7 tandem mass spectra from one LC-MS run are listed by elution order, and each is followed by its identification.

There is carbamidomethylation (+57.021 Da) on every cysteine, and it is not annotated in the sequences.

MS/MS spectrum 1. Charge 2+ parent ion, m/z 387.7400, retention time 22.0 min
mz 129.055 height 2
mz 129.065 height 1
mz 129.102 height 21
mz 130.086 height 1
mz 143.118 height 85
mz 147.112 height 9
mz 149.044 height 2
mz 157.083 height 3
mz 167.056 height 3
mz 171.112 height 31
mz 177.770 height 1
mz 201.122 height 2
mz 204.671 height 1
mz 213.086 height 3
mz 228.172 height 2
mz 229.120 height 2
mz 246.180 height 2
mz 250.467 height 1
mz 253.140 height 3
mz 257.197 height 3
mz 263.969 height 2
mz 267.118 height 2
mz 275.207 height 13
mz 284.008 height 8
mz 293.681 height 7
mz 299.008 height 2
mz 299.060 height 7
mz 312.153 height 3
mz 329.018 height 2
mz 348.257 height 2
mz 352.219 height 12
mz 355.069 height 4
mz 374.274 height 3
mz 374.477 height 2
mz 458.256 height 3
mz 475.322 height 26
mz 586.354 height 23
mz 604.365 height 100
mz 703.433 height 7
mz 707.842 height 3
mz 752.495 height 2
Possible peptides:
#1 AVETVKK 0.99
Source protein: HAUS augmin-like complex subunit 7 (HAUS7, Q99871); Stretches of unproven order: none
Interpreted peaks: 147.112 (y1 +K), 275.207 (y2 +K), 374.274 (y3 +V), 475.322 (y4 +T), 604.365 (y5 +E), 703.433 (y6 +V), 352.219 (y6++), 171.112 (b2 +AV), 129.102 (y1-H2O), 130.086 (y1-NH3), 257.197 (y2-H2O), 586.354 (y5-H2O), 293.681 (y5-H2O++), 143.118 (a2), 201.122 (int(TV)), 228.172 (int(VK)), 229.120 (int(VE)), 458.256 (int(ETVK))

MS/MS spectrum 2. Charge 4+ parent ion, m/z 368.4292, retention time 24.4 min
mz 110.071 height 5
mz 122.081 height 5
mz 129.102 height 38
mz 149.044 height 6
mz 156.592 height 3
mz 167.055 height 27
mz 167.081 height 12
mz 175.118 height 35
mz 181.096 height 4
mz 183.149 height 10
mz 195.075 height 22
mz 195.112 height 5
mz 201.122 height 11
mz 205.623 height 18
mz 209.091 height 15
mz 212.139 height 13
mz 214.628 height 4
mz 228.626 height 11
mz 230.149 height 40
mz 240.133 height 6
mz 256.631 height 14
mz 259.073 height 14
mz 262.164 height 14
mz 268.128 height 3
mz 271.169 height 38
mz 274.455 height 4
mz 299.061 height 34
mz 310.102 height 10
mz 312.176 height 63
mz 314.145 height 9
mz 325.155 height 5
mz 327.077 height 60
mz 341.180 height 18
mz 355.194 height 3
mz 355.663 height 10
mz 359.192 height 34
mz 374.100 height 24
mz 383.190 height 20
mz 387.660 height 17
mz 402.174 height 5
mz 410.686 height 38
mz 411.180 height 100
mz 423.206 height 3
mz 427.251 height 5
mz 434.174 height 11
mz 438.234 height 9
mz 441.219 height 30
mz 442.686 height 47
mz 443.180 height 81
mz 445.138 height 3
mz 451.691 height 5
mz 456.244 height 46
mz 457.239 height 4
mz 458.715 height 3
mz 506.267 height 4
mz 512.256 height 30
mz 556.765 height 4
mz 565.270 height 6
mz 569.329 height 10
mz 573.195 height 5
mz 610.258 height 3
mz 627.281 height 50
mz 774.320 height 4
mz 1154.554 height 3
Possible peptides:
#1 TKEPIQM(+15.99)DAEHR 0.99
Source protein: HAUS augmin-like complex subunit 6 (HAUS6, Q7Z4H7); Stretches of unproven order: T1-K2
Interpreted peaks: 175.118 (y1 +R), 312.176 (y2 +H), 156.592 (y2++), 441.219 (y3 +E), 512.256 (y4 +A), 256.631 (y4++), 627.281 (y5 +D), 314.145 (y5++), 774.320 (y6 +M(+15.99)), 387.660 (y6++), 451.691 (y7++ +Q), 556.765 (y9++ +PI), 230.149 (b2 +TK), 359.192 (b3 +E), 456.244 (b4 +P), 228.626 (b4++), 569.329 (b5 +I), 423.206 (y3-H2O), 610.258 (y5-NH3), 355.663 (y6-CH4SO++), 442.686 (y7-H2O++), 443.180 (y7-NH3++), 212.139 (b2-H2O), 341.180 (b3-H2O), 438.234 (b4-H2O), 355.194 (int(KEP)), 110.071 (immonium H)

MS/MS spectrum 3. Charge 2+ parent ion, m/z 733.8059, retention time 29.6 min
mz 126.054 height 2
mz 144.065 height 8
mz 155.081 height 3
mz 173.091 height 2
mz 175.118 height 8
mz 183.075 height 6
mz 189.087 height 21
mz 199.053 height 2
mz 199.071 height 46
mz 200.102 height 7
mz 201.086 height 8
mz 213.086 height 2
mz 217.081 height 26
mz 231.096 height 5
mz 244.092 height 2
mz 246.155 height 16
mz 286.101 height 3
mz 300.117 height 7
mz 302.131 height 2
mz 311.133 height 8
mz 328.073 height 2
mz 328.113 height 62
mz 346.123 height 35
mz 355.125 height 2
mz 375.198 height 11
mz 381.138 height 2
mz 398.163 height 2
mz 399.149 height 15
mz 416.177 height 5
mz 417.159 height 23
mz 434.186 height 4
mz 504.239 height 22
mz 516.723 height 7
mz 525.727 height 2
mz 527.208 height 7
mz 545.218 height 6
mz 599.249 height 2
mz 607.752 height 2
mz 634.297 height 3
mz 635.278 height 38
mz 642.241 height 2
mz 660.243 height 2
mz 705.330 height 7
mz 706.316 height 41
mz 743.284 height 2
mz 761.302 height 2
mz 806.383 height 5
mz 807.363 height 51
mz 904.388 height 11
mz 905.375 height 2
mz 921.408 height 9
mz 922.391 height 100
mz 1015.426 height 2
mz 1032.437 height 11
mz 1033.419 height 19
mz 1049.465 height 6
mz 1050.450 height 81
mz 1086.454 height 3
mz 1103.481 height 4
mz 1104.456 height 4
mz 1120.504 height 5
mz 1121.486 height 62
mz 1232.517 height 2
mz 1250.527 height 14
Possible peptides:
#1 DTEAQDTAMEQ(+0.98)AR 0.99
Source protein: HAUS augmin-like complex subunit 5 (HAUS5, O94927); Stretches of unproven order: D1-T2
Interpreted peaks: 175.118 (y1 +R), 246.155 (y2 +A), 375.198 (y3 +Q(+0.98)), 504.239 (y4 +E), 635.278 (y5 +M), 706.316 (y6 +A), 807.363 (y7 +T), 922.391 (y8 +D), 1050.450 (y9 +Q), 525.727 (y9++), 1121.486 (y10 +A), 1250.527 (y11 +E), 217.081 (b2 +DT), 346.123 (b3 +E), 417.159 (b4 +A), 545.218 (b5 +Q), 660.243 (b6 +D), 904.388 (y8-H2O), 1032.437 (y9-H2O), 1033.419 (y9-NH3), 516.723 (y9-H2O++), 1103.481 (y10-H2O), 1104.456 (y10-NH3), 1232.517 (y11-H2O), 199.071 (b2-H2O), 328.113 (b3-H2O), 399.149 (b4-H2O), 527.208 (b5-H2O), 743.284 (b7-H2O), 189.087 (a2), 155.081 (int(TA-H2O)), 173.091 (int(TA)), 183.075 (int(EA-H2O)), 200.102 (int(AQ)), 201.086 (int(EA)), 213.086 (int(TE-H2O)), 231.096 (int(TE)), 244.092 (int(QD)), 302.131 (int(TEA)), 416.177 (int(AQDT))

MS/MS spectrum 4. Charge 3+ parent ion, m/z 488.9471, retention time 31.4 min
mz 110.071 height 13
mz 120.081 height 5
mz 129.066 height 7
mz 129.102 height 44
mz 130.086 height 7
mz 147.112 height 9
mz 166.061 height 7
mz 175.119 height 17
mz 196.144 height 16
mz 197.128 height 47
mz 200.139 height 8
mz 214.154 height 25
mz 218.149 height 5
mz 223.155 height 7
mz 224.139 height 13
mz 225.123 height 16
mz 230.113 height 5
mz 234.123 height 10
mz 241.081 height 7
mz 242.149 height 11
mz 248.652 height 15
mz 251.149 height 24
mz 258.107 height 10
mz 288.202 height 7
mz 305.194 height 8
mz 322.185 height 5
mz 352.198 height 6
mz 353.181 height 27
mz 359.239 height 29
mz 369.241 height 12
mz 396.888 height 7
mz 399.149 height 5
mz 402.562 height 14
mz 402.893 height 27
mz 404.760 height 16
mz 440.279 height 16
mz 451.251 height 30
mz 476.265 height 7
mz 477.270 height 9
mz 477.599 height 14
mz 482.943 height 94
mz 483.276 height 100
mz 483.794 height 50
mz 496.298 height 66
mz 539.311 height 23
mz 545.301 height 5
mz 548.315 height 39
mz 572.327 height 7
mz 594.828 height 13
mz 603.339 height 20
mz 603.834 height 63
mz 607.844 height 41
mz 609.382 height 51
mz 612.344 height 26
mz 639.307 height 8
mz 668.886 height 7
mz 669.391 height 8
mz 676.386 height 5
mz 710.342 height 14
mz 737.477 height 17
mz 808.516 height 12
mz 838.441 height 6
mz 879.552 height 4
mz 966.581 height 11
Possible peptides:
#1 QLQESAAKLHALR 0.99
Source protein: HAUS augmin-like complex subunit 7 (HAUS7, Q99871); Stretches of unproven order: none
Interpreted peaks: 175.119 (y1 +R), 288.202 (y2 +L), 359.239 (y3 +A), 496.298 (y4 +H), 248.652 (y4++), 609.382 (y5 +L), 305.194 (y5++), 737.477 (y6 +K), 369.241 (y6++), 808.516 (y7 +A), 404.760 (y7++), 879.552 (y8 +A), 440.279 (y8++), 966.581 (y9 +S), 483.794 (y9++), 548.315 (y10++ +E), 612.344 (y11++ +Q), 668.886 (y12++ +L), 242.149 (b2 +QL), 539.311 (y10-H2O++), 603.339 (y11-H2O++), 603.834 (y11-NH3++), 224.139 (b2-H2O), 225.123 (b2-NH3), 352.198 (b3-H2O), 353.181 (b3-NH3), 639.307 (b6-H2O), 710.342 (b7-H2O), 838.441 (b8-H2O), 476.265 (b9-H2O++), 214.154 (a2), 482.943 (p-H2O+++), 200.139 (int(AK)), 223.155 (int(LH-CO)), 230.113 (int(SAA)), 251.149 (int(LH)), 258.107 (int(QE)), 322.185 (int(LHA)), 110.071 (immonium H), 483.276 (p-H2O+++ isotope), 669.391 (y12++ isotope)

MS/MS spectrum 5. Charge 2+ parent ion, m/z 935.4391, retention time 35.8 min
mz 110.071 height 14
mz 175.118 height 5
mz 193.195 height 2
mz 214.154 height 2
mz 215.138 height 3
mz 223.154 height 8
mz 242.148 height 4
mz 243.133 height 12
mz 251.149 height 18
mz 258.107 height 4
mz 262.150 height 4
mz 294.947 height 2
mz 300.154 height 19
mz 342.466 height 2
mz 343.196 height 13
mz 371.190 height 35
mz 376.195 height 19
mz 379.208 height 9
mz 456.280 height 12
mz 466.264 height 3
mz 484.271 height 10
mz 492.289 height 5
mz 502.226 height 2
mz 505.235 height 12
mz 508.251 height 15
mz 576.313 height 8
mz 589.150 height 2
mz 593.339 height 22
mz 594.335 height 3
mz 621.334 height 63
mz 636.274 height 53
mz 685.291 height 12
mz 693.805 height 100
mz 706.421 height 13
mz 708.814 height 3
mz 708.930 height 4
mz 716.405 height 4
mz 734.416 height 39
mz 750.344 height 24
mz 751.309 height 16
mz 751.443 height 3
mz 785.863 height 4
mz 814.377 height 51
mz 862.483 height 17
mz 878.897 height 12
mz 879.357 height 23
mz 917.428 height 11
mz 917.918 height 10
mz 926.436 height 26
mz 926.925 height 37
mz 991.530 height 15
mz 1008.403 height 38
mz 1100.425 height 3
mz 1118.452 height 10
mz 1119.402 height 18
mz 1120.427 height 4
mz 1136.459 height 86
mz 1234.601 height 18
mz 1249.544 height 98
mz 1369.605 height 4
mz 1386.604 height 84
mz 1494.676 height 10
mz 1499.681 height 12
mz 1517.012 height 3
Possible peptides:
#1 LEGAIHLQEQDMENSR 0.99
Source protein: HAUS augmin-like complex subunit 4 (HAUS4, Q9H6D7); Stretches of unproven order: none
Interpreted peaks: 175.118 (y1 +R), 262.150 (y2 +S), 376.195 (y3 +N), 505.235 (y4 +E), 636.274 (y5 +M), 751.309 (y6 +D), 879.357 (y7 +Q), 1008.403 (y8 +E), 1136.459 (y9 +Q), 1249.544 (y10 +L), 1386.604 (y11 +H), 693.805 (y11++), 1499.681 (y12 +I), 750.344 (y12++), 785.863 (y13++ +A), 814.377 (y14++ +G), 878.897 (y15++ +E), 243.133 (b2 +LE), 300.154 (b3 +G), 371.190 (b4 +A), 484.271 (b5 +I), 621.334 (b6 +H), 734.416 (b7 +L), 862.483 (b8 +Q), 1234.601 (b11 +EQD), 1494.676 (b13 +ME), 1118.452 (y9-H2O), 685.291 (y11-NH3++), 466.264 (b5-H2O), 716.405 (b7-H2O), 215.138 (a2), 343.196 (a4), 456.280 (a5), 593.339 (a6), 706.421 (a7), 926.436 (p-H2O++), 926.925 (p-NH3++), 214.154 (int(LQ-CO)), 223.154 (int(IH-CO)), 242.148 (int(LQ)), 251.149 (int(IH)), 258.107 (int(QE)), 379.208 (int(HLQ)), 492.289 (int(IHLQ)), 508.251 (int(HLQE)), 110.071 (immonium H)

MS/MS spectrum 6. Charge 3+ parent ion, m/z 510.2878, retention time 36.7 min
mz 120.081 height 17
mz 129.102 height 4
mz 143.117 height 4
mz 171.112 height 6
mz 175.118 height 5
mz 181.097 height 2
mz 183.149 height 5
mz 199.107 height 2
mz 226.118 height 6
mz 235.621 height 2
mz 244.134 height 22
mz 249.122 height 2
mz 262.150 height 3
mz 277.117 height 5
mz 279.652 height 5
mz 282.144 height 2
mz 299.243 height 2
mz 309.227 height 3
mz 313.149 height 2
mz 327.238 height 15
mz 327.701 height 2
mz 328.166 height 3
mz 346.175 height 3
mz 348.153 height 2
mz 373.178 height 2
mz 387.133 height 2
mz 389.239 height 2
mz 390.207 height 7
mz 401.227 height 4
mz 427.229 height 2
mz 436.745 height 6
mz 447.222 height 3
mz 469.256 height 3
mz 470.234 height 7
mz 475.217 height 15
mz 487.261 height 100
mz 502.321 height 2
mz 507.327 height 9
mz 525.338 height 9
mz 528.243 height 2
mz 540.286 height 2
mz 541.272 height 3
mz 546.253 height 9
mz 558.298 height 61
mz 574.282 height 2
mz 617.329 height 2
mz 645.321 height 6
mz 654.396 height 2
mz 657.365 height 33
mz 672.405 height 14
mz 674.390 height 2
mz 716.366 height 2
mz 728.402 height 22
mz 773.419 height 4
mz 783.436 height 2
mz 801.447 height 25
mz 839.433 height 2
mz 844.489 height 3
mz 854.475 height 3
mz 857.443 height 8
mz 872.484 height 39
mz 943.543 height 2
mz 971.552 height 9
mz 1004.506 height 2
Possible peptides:
#1 KVVPTFEAVAPQSR 0.99
Source protein: HAUS augmin-like complex subunit 5 (HAUS5, O94927); Stretches of unproven order: K1-V3, P4-T5
Interpreted peaks: 175.118 (y1 +R), 262.150 (y2 +S), 390.207 (y3 +Q), 487.261 (y4 +P), 244.134 (y4++), 558.298 (y5 +A), 279.652 (y5++), 657.365 (y6 +V), 728.402 (y7 +A), 857.443 (y8 +E), 1004.506 (y9 +F), 327.238 (b3 +KVV), 525.338 (b5 +PT), 672.405 (b6 +F), 801.447 (b7 +E), 401.227 (b7++), 872.484 (b8 +A), 436.745 (b8++), 971.552 (b9 +V), 373.178 (y3-NH3), 470.234 (y4-NH3), 235.621 (y4-NH3++), 540.286 (y5-H2O), 541.272 (y5-NH3), 839.433 (y8-H2O), 309.227 (b3-H2O), 507.327 (b5-H2O), 654.396 (b6-H2O), 327.701 (b6-H2O++), 783.436 (b7-H2O), 854.475 (b8-H2O), 299.243 (a3), 844.489 (a8), 143.117 (int(AV-CO)), 171.112 (int(AV)), 181.097 (int(PT-H2O)), 199.107 (int(PT)), 226.118 (int(PQ)), 249.122 (int(TF)), 277.117 (int(FE)), 313.149 (int(PQS)), 328.166 (int(PTF-H2O)), 346.175 (int(PTF)), 348.153 (int(FEA)), 447.222 (int(FEAV)), 475.217 (int(PTFE)), 546.253 (int(PTFEA)), 645.321 (int(PTFEAV)), 120.081 (immonium F)

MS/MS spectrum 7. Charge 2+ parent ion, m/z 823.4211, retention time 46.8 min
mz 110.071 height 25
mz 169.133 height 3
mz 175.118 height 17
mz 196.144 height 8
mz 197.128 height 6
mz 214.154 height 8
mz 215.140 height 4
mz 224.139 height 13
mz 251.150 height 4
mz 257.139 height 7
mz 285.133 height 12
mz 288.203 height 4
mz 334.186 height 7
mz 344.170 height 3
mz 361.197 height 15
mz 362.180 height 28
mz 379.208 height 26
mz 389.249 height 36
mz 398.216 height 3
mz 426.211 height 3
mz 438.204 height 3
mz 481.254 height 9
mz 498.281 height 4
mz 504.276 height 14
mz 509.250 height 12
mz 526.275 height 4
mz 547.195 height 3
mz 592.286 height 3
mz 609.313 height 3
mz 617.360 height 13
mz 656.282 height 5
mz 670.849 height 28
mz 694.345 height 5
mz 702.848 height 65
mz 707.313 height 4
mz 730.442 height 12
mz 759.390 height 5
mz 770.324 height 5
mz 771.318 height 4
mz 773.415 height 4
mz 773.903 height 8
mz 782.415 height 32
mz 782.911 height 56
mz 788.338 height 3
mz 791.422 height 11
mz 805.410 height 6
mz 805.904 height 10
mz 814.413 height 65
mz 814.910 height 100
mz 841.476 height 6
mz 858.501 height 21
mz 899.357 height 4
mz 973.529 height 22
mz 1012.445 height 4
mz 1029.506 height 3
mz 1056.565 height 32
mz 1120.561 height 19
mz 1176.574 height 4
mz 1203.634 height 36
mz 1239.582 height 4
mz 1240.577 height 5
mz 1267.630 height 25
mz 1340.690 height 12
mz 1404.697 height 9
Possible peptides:
#1 QLHFM(+15.99)DQLLDTIR 0.99
Source protein: HAUS augmin-like complex subunit 7 (HAUS7, Q99871); Stretches of unproven order: none
Interpreted peaks: 175.118 (y1 +R), 288.203 (y2 +I), 389.249 (y3 +T), 504.276 (y4 +D), 617.360 (y5 +L), 730.442 (y6 +L), 858.501 (y7 +Q), 973.529 (y8 +D), 1120.561 (y9 +M(+15.99)), 1267.630 (y10 +F), 1404.697 (y11 +H), 702.848 (y11++), 759.390 (y12++ +L), 379.208 (b3 +QLH), 526.275 (b4 +F), 788.338 (b6 +M(+15.99)D), 841.476 (y7-NH3), 1056.565 (y9-CH4SO), 1203.634 (y10-CH4SO), 1340.690 (y11-CH4SO), 670.849 (y11-CH4SO++), 224.139 (b2-H2O), 361.197 (b3-H2O), 362.180 (b3-NH3), 509.250 (b4-NH3), 609.313 (b5-CH4SO), 656.282 (b5-NH3), 770.324 (b6-H2O), 771.318 (b6-NH3), 1012.445 (b8-NH3), 1239.582 (b10-H2O), 214.154 (a2), 498.281 (a4), 791.422 (p-CH4SO++), 814.413 (p-H2O++), 814.910 (p-NH3++), 197.128 (int(TI-H2O)), 215.140 (int(TI)), 251.150 (int(LH)), 257.139 (int(HF-CO)), 285.133 (int(HF)), 398.216 (int(LHF)), 547.195 (int(HFM(+15.99)D)), 110.071 (immonium H), 1240.577 (b10-H2O isotope)

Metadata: The sample material stems from Homo sapiens. Digestion was done with trypsin. Precursor fragmentation: HCD.